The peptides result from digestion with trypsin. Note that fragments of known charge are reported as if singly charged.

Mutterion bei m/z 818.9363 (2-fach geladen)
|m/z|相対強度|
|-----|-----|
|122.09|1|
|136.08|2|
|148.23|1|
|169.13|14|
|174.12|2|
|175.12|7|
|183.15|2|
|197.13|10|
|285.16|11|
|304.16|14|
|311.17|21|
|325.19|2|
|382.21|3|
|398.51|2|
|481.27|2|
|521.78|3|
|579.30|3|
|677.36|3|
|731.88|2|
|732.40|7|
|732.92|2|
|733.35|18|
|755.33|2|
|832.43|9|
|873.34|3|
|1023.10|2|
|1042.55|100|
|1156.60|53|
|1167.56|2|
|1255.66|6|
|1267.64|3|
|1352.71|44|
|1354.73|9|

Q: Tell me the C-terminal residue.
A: Arginine, written R.

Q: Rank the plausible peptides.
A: VGQPVNPLVNLSDER 99%

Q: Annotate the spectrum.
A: 1042.55: y9, 1156.60: y10, 1352.71: y12, 311.17: internal PVN, 733.35: y6, 169.13: internal PV-CO, 304.16: y2, 285.16: b3, 197.13: internal PV, 832.43: y7, 175.12: y1, 1255.66: y11, 521.78: y9²⁺, 382.21: b4, 325.19: internal QPV, 731.88: y13-H2O²⁺, 481.27: b5

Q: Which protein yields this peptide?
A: Protein KRI1 homolog (LOC113501963, A0A7E5WEH8, Trichoplusia ni), residues 751 to 765.